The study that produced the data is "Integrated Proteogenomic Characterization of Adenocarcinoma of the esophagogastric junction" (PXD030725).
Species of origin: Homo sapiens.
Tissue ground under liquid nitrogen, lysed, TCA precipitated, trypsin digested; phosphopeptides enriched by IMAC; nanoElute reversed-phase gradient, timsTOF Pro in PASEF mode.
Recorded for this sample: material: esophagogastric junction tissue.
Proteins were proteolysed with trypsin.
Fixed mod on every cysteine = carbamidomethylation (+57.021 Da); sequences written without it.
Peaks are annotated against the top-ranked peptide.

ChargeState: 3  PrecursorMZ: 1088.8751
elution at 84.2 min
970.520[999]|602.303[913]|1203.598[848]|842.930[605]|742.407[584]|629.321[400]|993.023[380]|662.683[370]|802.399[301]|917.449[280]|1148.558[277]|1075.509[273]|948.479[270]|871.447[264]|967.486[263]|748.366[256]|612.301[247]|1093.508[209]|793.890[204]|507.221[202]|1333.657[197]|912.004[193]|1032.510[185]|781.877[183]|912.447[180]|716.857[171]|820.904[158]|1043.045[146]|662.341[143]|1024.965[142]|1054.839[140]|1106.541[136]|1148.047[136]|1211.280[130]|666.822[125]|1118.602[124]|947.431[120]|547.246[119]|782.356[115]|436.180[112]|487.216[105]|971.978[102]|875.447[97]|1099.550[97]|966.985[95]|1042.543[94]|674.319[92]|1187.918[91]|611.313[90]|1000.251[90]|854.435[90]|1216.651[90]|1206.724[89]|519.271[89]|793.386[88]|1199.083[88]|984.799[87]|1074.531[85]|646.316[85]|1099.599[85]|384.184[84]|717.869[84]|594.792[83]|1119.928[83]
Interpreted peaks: 436.180 -> y3 +CEK | 507.221 -> y4 +A | 748.366 -> y6 +LQ | 948.479 -> y8 +TV | 1106.541 -> y10 +GT | 1203.598 -> y11 +P | 602.303 -> y11²⁺ | 666.822 -> y12²⁺ +E | 781.877 -> y14²⁺ +MV | 1148.047 -> y21²⁺ | 629.321 -> b7 | 742.407 -> b8 +I | 871.447 -> b9 +E | 970.520 -> b10 +V | 1216.651 -> b12 +FV | 384.184 -> b5-H2O | 611.313 -> b7-H2O | 612.301 -> b7-NH3 | 1148.558 -> y21²⁺+i
Rank 1: ATAASNLIEVFVDGQSVMVEPGTTVLQACEK
Probability correct: 99%
Mods: only the fixed ones
Calculated monoisotopic mass: 3263.6054 Da
Precursor mass error: -0.6 ppm
Matched intensity: 47%
Bond coverage: 13 of 30
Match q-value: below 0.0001
Protein match: NADH-ubiquinone oxidoreductase 75 kDa subunit, mitochondrial (NDUFS1, P28331)
Location: 25-55
Cleavage: one end was not made by the enzyme